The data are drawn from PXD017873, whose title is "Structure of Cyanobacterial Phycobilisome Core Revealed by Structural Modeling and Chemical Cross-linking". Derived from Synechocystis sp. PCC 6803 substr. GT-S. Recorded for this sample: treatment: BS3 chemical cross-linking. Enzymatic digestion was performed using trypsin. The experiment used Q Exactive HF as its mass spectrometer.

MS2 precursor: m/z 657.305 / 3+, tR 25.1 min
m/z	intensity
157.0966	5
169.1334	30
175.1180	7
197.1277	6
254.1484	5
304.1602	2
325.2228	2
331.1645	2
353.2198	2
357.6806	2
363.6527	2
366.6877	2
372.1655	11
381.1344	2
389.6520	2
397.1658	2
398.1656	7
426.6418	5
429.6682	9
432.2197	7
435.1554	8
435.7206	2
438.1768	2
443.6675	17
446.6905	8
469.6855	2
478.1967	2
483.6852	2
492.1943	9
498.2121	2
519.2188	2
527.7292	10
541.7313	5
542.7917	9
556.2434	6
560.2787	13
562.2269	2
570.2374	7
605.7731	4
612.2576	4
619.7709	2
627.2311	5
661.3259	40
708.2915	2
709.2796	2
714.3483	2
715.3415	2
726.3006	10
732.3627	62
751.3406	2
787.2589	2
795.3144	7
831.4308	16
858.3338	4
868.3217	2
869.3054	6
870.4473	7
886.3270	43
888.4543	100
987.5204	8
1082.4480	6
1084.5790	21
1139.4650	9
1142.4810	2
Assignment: VC[Carbamidomethyl]HTNNC[Carbamidomethyl]PVGVATQQER
Estimated confidence: 0.99
Calculated monoisotopic mass: 1968.8894 Da
Explained intensity: 84%
Measured neutral mass: 1968.893 Da
Residues the ladder does not order: V1-H3
Annotation: 175.1180 y_1, 304.1602 y_2, 432.2197 y_3, 560.2787 y_4, 661.3259 y_5, 331.1645 y_5++, 732.3627 y_6, 366.6877 y_6++, 831.4308 y_7, 888.4543 y_8, 987.5204 y_9, 1084.5790 y_10, 542.7917 y_10++, 397.1658 b_3, 498.2121 b_4, 612.2576 b_5, 726.3006 b_6, 363.6527 b_6++, 886.3270 b_7, 443.6675 b_7++, 492.1943 b_8++, 1082.4480 b_9, 541.7313 b_9++, 1139.4650 b_10, 570.2374 b_10++, 619.7709 b_11++, 714.3483 y_6-H2O, 715.3415 y_6-NH3, 357.6806 y_6-H2O++, 870.4473 y_8-H2O, 435.7206 y_8-H2O++, 708.2915 b_6-H2O, 709.2796 b_6-NH3, 868.3217 b_7-H2O, 869.3054 b_7-NH3, 435.1554 b_7-NH3++, 483.6852 b_8-NH3++, 858.3338 a_7, 157.0966 internal VG, 169.1334 internal PV-CO, 197.1277 internal PV, 254.1484 internal PVG, 353.2198 internal PVGV